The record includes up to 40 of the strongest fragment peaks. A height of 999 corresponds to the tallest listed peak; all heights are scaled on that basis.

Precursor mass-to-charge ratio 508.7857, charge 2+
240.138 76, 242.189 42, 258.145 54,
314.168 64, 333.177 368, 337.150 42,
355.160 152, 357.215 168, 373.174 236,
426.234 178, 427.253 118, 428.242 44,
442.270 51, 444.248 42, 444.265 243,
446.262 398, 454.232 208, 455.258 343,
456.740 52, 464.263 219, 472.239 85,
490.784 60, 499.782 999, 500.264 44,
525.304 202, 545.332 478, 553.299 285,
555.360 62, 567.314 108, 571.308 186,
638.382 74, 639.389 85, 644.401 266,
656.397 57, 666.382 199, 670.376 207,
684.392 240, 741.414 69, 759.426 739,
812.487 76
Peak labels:
b2-H2O+ 240.138
internal IK 242.189
b2+ 258.145
y3+ 333.177
b3-H2O+ 355.160
internal IKD 357.215
b3+ 373.174
internal DVVI 427.253
internal KDVV 442.270
a4+ 444.248
y8++ 444.265
y4+ 446.262
b4-H2O+ 454.232
b8-H2O++ 455.258
b8++ 464.263
b4+ 472.239
prec-H2O++ 499.782
prec-NH3++ 500.264
y5+ 545.332
b5-H2O+ 553.299
b5+ 571.308
y6+ 644.401
a6+ 656.397
b6-H2O+ 666.382
b6+ 684.392
y7-H2O+ 741.414
y7+ 759.426
b7+ 812.487
Potential peptides:
  EKDVVIKDA 0.99
Formula: C44H77N11O16; Monoisotopic mass: 1015.5550 Da; Protein match: Leucine-rich PPR motif-containing protein, mitochondrial (Lrpprc, Q6PB66); Protein positions: 775-783; Organism: Mus musculus; Order not shown by the fragments: none

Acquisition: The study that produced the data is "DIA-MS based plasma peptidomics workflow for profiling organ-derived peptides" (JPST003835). This sample is of Mus musculus origin. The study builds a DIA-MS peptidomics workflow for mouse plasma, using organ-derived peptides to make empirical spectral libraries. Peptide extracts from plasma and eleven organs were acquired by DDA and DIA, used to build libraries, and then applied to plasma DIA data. No protease was used to prepare these peptides. What were the spectra measured on? timsTOF HT.